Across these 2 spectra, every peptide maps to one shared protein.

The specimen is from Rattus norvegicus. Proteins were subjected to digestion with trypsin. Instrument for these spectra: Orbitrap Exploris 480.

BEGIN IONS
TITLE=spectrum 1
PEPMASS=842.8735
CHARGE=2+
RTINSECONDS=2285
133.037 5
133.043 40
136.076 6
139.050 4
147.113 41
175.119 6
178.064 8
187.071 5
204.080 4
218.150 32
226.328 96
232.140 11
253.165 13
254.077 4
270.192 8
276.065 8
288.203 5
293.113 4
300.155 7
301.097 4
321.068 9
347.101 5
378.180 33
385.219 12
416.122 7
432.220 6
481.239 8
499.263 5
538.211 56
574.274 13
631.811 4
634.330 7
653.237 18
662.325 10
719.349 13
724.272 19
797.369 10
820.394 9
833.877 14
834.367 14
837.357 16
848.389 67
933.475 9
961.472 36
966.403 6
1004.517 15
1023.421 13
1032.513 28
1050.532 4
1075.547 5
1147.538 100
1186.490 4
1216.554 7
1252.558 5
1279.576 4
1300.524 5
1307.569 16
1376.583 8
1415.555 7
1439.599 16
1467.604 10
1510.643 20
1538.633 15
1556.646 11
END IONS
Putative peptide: LRDNYGELADC[Carbamidomethyl]C[Carbamidomethyl]AK [high]
Fragment assignments: 1147.538 (b10+), 848.389 (b7+), 538.211 (y4+), 147.113 (y1+), 133.043 (imm C(cam)), 961.472 (b8+), 378.180 (y3+), 218.150 (y2+), 1032.513 (b9+), 1510.643 (a13+), 724.272 (y6+), 653.237 (y5+), 837.357 (y7+), 1439.599 (a12+), 1307.569 (b11+), 1538.633 (b13+), 1004.517 (a9+), 834.367 (precursor-NH3++), 833.877 (precursor-H2O++), 1023.421 (y9+), 719.349 (b6+), 253.165 (b2-NH3+), 574.274 (b10++), 385.219 (b3+), 1467.604 (b12+), 662.325 (b5+), 933.475 (a8+), 321.068 (internal C[Carbamidomethyl]C[Carbamidomethyl]), 820.394 (a7+), 270.192 (b2+), 276.065 (internal DC[Carbamidomethyl]), 481.239 (b8++), 1415.555 (y12+), 634.330 (a5+), 300.155 (internal GEL), 136.076 (imm Y), 966.403 (y8+), 1300.524 (y11+), 187.071 (internal GE), 347.101 (internal ADC[Carbamidomethyl]), 499.263 (b4+), 1186.490 (y10+), 1279.576 (a11+)

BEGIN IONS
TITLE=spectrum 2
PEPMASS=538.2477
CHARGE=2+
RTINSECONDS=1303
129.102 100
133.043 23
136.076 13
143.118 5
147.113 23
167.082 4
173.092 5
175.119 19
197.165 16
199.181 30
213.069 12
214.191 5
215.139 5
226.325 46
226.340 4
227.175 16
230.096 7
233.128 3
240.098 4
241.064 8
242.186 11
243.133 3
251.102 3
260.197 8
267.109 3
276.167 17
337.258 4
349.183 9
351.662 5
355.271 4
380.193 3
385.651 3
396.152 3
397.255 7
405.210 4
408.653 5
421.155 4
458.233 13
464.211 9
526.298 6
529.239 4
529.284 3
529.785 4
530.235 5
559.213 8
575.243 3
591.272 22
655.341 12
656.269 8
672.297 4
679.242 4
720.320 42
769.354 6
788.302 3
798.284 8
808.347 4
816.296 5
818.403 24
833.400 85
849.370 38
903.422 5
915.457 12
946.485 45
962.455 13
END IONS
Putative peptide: C[Carbamidomethyl]PYEEHIK [high]
Fragment assignments: 129.102 (y1-H2O+), 818.403 (y6+), 147.113 (y1+), 133.043 (a1+), 458.233 (y7++), 136.076 (imm Y), 655.341 (y5+), 915.457 (y7+), 260.197 (y2+), 798.284 (b6-H2O+), 559.213 (internal YEEH), 656.269 (internal PYEEH), 397.255 (y3+), 230.096 (a2+), 769.354 (internal PYEEHI), 526.298 (y4+), 408.653 (b6++), 816.296 (b6+), 421.155 (b3+), 529.239 (precursor-H2O++), 679.242 (b5+), 788.302 (a6+), 380.193 (internal EHI), 396.152 (internal EEH)
Probably mixed in: KLLEGEETR (2+, m/z 537.79): 175.119 (y1+), 242.186 (b2+), 276.167 (y2+), 355.271 (b3+), 405.210 (y3+), 591.272 (y5+), 720.320 (y6+), 833.400 (y7+), 946.485 (y8+)

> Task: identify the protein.
Albumin (Alb, P02770).

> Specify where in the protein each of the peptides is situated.
CPYEEHIK (58-65), LRDNYGELADCCAK (104-117).

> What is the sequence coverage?
Residues covered: 22; residues in the protein: 608; coverage: 4%.